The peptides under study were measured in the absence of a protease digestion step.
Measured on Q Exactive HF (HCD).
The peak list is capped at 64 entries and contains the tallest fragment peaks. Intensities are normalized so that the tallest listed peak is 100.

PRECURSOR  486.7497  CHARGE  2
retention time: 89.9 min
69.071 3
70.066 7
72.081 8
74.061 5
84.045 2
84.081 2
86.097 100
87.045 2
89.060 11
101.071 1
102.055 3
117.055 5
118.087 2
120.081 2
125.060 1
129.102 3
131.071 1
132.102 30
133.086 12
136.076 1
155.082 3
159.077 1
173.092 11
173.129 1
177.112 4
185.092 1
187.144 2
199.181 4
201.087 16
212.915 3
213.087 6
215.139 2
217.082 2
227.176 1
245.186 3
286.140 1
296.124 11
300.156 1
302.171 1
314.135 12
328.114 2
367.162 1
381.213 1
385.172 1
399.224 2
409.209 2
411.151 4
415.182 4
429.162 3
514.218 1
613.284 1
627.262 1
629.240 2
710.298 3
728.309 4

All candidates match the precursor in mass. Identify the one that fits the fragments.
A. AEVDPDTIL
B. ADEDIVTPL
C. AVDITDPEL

Option: A; peptide: AEVDPDTIL. b and y ions matched to peaks: 7 for A, 1 for B and 3 for C.

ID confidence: 0.95
Matched peaks:
* 86.097 = Imm-L/I
* 132.102 = y_1
* 201.087 = b_2
* 173.092 = a_2
* 72.081 = Imm-V
* 70.066 = Imm-P
* 213.087 = internal DP
* 74.061 = Imm-T
* 415.182 = b_4
* 728.309 = b_7
* 245.186 = y_2
* 102.055 = Imm-E
* 710.298 = b_7-H2O
* 429.162 = internal DPDT
* 187.144 = internal TI-CO
* 84.045 = Imm-E-H2O
* 328.114 = internal DPD
* 217.082 = internal DT
* 215.139 = internal TI
* 227.176 = y_2-H2O
* 627.262 = b_6
* 300.156 = b_3
Probably mixed in: PSEAEDVLI [z=2] - b_2 185.092, b_3 314.135, b_4 385.172, b_5 514.218, b_6 629.240